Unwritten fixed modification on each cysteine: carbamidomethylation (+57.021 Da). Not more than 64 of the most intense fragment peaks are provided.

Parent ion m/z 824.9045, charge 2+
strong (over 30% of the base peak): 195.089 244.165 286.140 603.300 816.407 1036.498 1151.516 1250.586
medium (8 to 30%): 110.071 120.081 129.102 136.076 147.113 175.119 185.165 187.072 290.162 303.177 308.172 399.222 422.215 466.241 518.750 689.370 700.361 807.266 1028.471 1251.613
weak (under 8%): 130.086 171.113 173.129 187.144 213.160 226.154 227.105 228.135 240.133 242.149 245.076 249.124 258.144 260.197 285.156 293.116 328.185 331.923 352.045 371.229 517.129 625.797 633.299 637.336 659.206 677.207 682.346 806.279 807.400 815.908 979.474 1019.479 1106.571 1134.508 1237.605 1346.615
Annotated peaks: 175.12 = y1 +R; 303.18 = y3 +GA; 466.24 = y4 +Y; 603.30 = y5 +H; 816.41 = y7 +NV; 979.47 = y8 +Y; 1036.50 = y9 +G; 518.75 = y9 2+; 1151.52 = y10 +D; 1250.59 = y11 +V; 625.80 = y11 2+; 682.35 = y12 2+ +L; 187.07 = b2 +AD; 286.14 = b3 +V; 399.22 = b4 +L; 1346.62 = b12; 1019.48 = y9-NH3; 1134.51 = y10-NH3; 258.14 = a3; 371.23 = a4; 815.91 = prec-H2O 2+; 185.17 = int. VL-CO; 213.16 = int. VL; 328.19 = int. DVL; 110.07 = immonium H; 136.08 = immonium Y
Proposed peptide: ADVLVDGYNVHYGAR, high, 99%
Mods: none
Chemical formula: C73H109N21O23
Mass error: -3.7 ppm
Source protein: Mitochondrial disaggregase (CLPB, Q9H078)
Species: Homo sapiens
Precursor neutral mass: 1647.794 Da
Order not fixed by the main ion series: A1-D2, N9-V10, G13-A14

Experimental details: The sample was prepared from Homo sapiens. Fragmented using HCD.